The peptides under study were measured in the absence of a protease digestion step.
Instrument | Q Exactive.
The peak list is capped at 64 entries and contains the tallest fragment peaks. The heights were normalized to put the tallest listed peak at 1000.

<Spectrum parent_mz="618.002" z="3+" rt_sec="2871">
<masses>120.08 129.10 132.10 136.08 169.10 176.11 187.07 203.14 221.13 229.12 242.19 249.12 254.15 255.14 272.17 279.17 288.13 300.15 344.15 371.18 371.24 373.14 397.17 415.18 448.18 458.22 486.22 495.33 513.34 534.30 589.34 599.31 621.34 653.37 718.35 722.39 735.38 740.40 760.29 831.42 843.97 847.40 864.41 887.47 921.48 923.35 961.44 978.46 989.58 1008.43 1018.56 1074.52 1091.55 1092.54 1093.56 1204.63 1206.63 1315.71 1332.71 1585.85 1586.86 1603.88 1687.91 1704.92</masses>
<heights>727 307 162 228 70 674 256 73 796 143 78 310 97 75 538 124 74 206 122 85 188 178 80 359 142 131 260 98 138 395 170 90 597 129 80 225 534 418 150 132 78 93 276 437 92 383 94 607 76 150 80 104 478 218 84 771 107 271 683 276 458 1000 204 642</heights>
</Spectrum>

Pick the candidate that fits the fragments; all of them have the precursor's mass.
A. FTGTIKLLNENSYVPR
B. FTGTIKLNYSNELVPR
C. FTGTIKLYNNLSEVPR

Final answer: A, FTGTIKLLNENSYVPR. Matched b and y ions stand at 13 for A, 8 for B and 8 for C.

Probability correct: 0.99
Marked peaks: 272.17: y2; 371.24: y3; 534.30: y4; 621.34: y5; 735.38: y6; 864.41: y7; 978.46: y8; 1091.55: y9; 1204.63: y10; 1332.71: y11; 1603.88: y14; 1704.92: y15; 249.12: b2; 255.14: y2-NH3; 718.35: y6-NH3; 847.40: y7-NH3; 961.44: y8-NH3; 1074.52: y9-NH3; 1315.71: y11-NH3; 1585.85: y14-H2O; 1586.86: y14-NH3; 1687.91: y15-NH3; 843.97: y15-H2O²⁺; 288.13: b3-H2O; 221.13: a2; 242.19: internal IK; 136.08: Y immonium